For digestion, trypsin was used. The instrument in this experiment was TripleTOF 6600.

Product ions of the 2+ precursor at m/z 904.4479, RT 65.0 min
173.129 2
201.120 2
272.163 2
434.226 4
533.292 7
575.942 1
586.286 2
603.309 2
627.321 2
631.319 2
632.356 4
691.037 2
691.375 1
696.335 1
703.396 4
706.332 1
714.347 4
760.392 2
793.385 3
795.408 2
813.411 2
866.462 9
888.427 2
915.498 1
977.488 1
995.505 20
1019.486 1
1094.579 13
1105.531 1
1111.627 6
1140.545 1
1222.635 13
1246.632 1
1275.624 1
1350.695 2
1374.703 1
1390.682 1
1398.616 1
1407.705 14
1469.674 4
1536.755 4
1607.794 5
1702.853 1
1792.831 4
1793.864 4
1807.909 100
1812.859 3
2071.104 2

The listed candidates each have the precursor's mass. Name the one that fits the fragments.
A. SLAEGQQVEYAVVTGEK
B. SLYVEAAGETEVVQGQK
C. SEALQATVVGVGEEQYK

Final answer: A, SLAEGQQVEYAVVTGEK.

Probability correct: 0.90
Assignments: a2 173.129; b2 201.120; b3 272.163; y4 434.226; y5 533.292; b6 586.286; y11-NH3++ 603.309; y6 632.356; b7-H2O 696.335; y7 703.396; b7 714.347; b8-H2O 795.408; b8 813.411; y8 866.462; y9-H2O 977.488; y9 995.505; y10 1094.579; b10 1105.531; y11 1222.635; b12 1275.624; y12 1350.695; b13 1374.703; y13-NH3 1390.682; y13 1407.705; y14 1536.755; y15 1607.794; y16-H2O 1702.853; parent 1807.909